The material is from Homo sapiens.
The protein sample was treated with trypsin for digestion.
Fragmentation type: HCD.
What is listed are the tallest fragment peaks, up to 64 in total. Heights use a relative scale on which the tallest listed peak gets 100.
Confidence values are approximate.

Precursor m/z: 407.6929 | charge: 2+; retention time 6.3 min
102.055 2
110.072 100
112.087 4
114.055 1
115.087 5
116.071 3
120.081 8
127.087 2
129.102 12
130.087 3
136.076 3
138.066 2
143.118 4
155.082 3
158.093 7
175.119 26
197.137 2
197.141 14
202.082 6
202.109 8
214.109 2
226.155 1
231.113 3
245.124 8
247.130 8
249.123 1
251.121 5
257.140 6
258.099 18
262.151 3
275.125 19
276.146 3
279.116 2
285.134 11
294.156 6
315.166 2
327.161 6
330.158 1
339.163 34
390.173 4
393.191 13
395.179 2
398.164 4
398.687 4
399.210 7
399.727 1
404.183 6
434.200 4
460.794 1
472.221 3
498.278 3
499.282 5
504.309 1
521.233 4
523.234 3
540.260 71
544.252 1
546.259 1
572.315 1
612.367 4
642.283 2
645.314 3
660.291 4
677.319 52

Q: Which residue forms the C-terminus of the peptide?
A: Arginine (R).

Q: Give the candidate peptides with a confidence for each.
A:
1) HHFMSR (high)

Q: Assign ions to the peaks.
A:
- 175.119: y1
- 262.151: y2
- 393.191: y3
- 540.260: y4
- 677.319: y5
- 339.163: y5++
- 275.125: b2
- 158.093: y1-NH3
- 245.124: y2-NH3
- 523.234: y4-NH3
- 660.291: y5-NH3
- 330.158: y5-H2O++
- 404.183: b3-H2O
- 247.130: a2
- 398.687: parent-H2O++
- 251.121: int(FM-CO)
- 257.140: int(HF-CO)
- 279.116: int(FM)
- 285.134: int(HF)
- 110.072: immonium H
- 112.087: immonium R-NH3
- 120.081: immonium F

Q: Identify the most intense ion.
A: m/z 110.072 is due to immonium H, that is, the immonium ion of histidine.